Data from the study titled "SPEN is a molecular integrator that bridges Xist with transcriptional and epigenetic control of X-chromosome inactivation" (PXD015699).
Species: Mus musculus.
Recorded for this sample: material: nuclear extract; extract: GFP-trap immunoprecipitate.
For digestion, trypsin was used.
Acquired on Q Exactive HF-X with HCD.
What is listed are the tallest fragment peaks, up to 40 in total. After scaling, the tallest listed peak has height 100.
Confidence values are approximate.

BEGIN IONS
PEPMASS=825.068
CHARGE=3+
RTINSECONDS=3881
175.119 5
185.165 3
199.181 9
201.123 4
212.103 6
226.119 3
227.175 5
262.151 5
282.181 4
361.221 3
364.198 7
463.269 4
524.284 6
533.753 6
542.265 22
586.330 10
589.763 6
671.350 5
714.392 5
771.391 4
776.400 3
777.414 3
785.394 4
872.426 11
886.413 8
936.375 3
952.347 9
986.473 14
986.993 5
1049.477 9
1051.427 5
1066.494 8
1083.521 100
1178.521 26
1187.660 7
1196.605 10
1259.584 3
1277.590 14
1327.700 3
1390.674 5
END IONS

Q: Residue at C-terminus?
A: Arginine, R.

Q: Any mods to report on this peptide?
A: None to report.

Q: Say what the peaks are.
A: 1083.52 [y9], 1178.52 [b10], 542.27 [y9^2], 1277.59 [b11], 986.47 [y8], 872.43 [y7], 1196.61 [y10], 199.18 [a2], 1049.48 [b9], 1066.49 [y18^2], 886.41 [b8], 212.10 [internal PN], 524.28 [y4], 533.75 [y9-17^2], 589.76 [b10^2], 227.18 [b2], 175.12 [y1], 1390.67 [b12], 262.15 [y2], 671.35 [y5], 785.39 [y6], 771.39 [b7], 361.22 [y3], 1259.58 [b11-18]

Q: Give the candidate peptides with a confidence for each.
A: IIDKEGDDYEVLPNSNFYVSR
Estimated probability: 99%

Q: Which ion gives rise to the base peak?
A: At m/z 1083.521 the ion is y9, which denotes the last 9 residues (PNSNFYVSR), charge 1+.

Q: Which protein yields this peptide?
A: Structural maintenance of chromosomes protein 4 (Smc4, Q8CG47), residues 165 to 185.